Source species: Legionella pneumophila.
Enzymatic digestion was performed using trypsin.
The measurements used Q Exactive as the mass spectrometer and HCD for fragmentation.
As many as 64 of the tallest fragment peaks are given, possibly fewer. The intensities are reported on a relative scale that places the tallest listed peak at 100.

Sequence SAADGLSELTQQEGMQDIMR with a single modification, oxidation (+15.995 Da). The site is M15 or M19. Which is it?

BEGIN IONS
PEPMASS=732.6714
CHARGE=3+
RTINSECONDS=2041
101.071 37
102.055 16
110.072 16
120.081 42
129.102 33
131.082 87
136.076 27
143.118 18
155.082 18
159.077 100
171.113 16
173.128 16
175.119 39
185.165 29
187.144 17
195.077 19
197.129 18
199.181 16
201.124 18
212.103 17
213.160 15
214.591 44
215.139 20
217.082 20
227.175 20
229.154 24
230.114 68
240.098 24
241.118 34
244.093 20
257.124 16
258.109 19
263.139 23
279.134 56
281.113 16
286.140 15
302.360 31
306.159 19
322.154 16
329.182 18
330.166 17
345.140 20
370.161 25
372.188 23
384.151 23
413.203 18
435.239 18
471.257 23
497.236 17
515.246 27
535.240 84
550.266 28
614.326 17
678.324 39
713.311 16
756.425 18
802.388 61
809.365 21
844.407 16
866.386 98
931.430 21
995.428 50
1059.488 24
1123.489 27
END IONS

M19, not M15, is consistent with y3 at 435.239, y4 at 550.266 and y5 at 678.324. The answer is M19, corresponding to SAADGLSELTQQEGMQDIM[+15.9949]R.

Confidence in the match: confident
Fragment annotation: imm(Q) at 101.071, imm(E) at 102.055, a2 at 131.082, b2 at 159.077, y1 at 175.119, b3-H2O at 212.103, b3 at 230.114, int(ADG) at 244.093, int(AAD) at 258.109, int(DGL) at 286.140, y2 at 322.154, int(LSE) at 330.166, b4 at 345.140, b5-H2O at 384.151, y3 at 435.239, int(LTQQ) at 471.257, b6-H2O at 497.236, b6 at 515.246, y4 at 550.266, y5-CH4SO at 614.326, y5 at 678.324, b8-H2O at 713.311, y7-CH4SO at 802.388, y6 at 809.365, b9 at 844.407, y7 at 866.386, y8-CH4SO at 931.430, y8 at 995.428, y9-CH4SO at 1059.488, y9 at 1123.489